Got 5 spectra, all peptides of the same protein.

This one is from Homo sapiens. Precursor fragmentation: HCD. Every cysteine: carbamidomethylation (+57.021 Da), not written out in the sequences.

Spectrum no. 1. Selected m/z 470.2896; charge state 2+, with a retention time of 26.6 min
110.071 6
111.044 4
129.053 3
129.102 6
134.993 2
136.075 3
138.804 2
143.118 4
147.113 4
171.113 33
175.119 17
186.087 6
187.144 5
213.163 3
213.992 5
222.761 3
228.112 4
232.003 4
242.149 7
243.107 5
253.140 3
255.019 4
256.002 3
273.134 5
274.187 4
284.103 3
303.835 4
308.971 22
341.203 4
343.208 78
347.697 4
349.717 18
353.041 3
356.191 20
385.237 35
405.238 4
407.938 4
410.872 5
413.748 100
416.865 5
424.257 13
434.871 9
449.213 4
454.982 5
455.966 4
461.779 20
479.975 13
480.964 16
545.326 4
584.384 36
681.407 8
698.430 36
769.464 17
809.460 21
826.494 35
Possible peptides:
1. IGANLKPAR 99%
Explained peaks:
a2: 143.12
b2: 171.11
y1: 175.12
internal AN: 186.09
b3: 242.15
internal GAN: 243.11
y6-NH3^2+: 341.20
y3: 343.21
y6^2+: 349.72
b4: 356.19
y7^2+: 385.24
y8-NH3^2+: 405.24
y8^2+: 413.75
prec-NH3^2+: 461.78
y5: 584.38
y6-NH3: 681.41
y6: 698.43
y7: 769.46
y8-NH3: 809.46
y8: 826.49

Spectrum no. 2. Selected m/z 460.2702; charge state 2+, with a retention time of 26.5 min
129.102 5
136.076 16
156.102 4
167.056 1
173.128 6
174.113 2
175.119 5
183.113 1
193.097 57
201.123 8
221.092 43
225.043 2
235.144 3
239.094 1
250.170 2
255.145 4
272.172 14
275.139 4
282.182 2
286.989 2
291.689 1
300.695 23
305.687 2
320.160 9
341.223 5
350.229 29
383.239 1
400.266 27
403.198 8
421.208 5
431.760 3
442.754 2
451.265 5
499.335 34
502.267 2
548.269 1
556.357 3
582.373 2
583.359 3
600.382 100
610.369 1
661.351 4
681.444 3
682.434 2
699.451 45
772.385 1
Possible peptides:
1. GYVTVKPR 99%
Explained peaks:
immonium Y: 136.08
internal VT-CO: 173.13
y1: 175.12
internal VT-H2O: 183.11
a2: 193.10
internal VT: 201.12
b2: 221.09
y4^2+: 250.17
y2-NH3: 255.15
y2: 272.17
y5-H2O^2+: 291.69
y5^2+: 300.70
b3: 320.16
y6-H2O^2+: 341.22
y6^2+: 350.23
y3-NH3: 383.24
y3: 400.27
b4-H2O: 403.20
b4: 421.21
y7^2+: 431.76
prec-H2O^2+: 451.27
y4: 499.34
b5-H2O: 502.27
y5-H2O: 582.37
y5-NH3: 583.36
y5: 600.38
y6-H2O: 681.44
y6: 699.45

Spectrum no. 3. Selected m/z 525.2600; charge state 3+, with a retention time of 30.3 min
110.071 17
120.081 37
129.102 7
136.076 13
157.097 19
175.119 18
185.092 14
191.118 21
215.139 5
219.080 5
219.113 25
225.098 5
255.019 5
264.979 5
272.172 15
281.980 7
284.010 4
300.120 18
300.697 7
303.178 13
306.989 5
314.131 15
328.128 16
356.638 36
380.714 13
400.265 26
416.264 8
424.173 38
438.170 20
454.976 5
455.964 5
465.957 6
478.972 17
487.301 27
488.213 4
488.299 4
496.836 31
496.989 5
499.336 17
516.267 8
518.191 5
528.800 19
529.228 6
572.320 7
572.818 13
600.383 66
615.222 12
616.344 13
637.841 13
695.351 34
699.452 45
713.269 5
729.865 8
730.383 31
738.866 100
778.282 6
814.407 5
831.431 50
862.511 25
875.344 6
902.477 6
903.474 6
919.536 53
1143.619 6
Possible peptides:
1. PSDMSHGYVTVKPR 90%
Explained peaks:
immonium H: 110.07
immonium Y: 136.08
a2: 157.10
y1: 175.12
b2: 185.09
internal MS: 219.08
internal SH: 225.10
y2: 272.17
b3: 300.12
y5^2+: 300.70
b6^2+: 328.13
b7^2+: 356.64
y3: 400.27
b8^2+: 438.17
y4: 499.34
b5: 518.19
y9^2+: 528.80
b10-H2O^2+: 529.23
y10^2+: 572.32
y5: 600.38
y11^2+: 637.84
y12^2+: 695.35
y6: 699.45
y13-H2O^2+: 729.87
y13^2+: 738.87
y7: 862.51
b8: 875.34
y8: 919.54
y10: 1143.62

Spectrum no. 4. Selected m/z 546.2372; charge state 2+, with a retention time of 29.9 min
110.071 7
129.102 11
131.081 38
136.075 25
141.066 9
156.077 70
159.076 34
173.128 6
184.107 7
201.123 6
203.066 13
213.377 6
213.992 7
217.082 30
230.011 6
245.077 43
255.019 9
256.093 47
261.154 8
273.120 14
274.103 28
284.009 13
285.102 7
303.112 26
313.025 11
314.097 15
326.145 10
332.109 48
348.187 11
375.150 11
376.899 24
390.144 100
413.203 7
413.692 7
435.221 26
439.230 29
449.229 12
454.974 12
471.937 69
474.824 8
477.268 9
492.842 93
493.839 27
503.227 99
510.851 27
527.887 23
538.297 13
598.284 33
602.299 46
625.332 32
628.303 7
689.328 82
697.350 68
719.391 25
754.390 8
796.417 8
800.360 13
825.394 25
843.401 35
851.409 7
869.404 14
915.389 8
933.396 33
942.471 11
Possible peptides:
1. ASDESVLSM(+15.99)H 99%
Explained peaks:
immonium H: 110.07
a2: 131.08
b2-H2O: 141.07
y1: 156.08
b2: 159.08
b3-H2O: 256.09
b3: 274.10
y2-H2O: 285.10
y2: 303.11
internal SDE-H2O: 314.10
y3-CH4SO: 326.15
internal SDE: 332.11
y3: 390.14
y4-CH4SO: 439.23
y4: 503.23
y5-CH4SO: 538.30
y5: 602.30
y6-CH4SO: 625.33
y6: 689.33
y7-H2O: 800.36
y8-CH4SO: 869.40
y8-H2O: 915.39
y8: 933.40

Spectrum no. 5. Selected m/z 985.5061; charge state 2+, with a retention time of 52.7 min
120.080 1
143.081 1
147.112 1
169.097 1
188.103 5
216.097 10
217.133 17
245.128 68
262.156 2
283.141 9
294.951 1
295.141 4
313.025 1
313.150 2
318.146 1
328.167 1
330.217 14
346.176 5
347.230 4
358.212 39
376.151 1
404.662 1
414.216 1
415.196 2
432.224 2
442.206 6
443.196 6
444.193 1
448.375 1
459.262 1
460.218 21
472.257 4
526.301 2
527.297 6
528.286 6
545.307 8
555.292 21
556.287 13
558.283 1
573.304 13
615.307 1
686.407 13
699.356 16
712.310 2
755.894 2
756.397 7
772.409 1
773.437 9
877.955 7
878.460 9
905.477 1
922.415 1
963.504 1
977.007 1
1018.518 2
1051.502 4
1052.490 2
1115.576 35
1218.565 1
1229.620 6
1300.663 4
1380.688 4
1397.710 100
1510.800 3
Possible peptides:
1. NTPFIPANPNMSPLESIK 99%
Explained peaks:
immonium F: 120.08
y1: 147.11
internal PA: 169.10
a2: 188.10
b2: 216.10
internal PF-CO: 217.13
internal PF: 245.13
internal PAN: 283.14
b3-H2O: 295.14
b3: 313.15
internal TPF-H2O: 328.17
internal TPF: 346.18
y3: 347.23
internal PFI: 358.21
a4: 432.22
b4-H2O: 442.21
b4-NH3: 443.20
internal TPFI: 459.26
b4: 460.22
internal PFIPA: 526.30
a5: 545.31
b5-H2O: 555.29
b5-NH3: 556.29
y10^2+: 558.28
b5: 573.30
y11^2+: 615.31
y6: 686.41
y13^2+: 699.36
y14^2+: 755.89
y7: 773.44
y16^2+: 877.96
y16^2+ isotope: 878.46
prec-NH3^2+: 977.01
y9: 1018.52
y10: 1115.58
y11: 1229.62
y12: 1300.66
y13-NH3: 1380.69
y13: 1397.71
y14: 1510.80

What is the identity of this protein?
Bifunctional epoxide hydrolase 2 (EPHX2, P34913).

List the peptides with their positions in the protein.
IGANLKPAR (186-194), PSDMSHGYVTVKPR (234-247), GYVTVKPR (240-247), NTPFIPANPNMSPLESIK (359-376), ASDESVLSMH (411-420).

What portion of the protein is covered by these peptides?
51 of 555 residues; coverage 9%.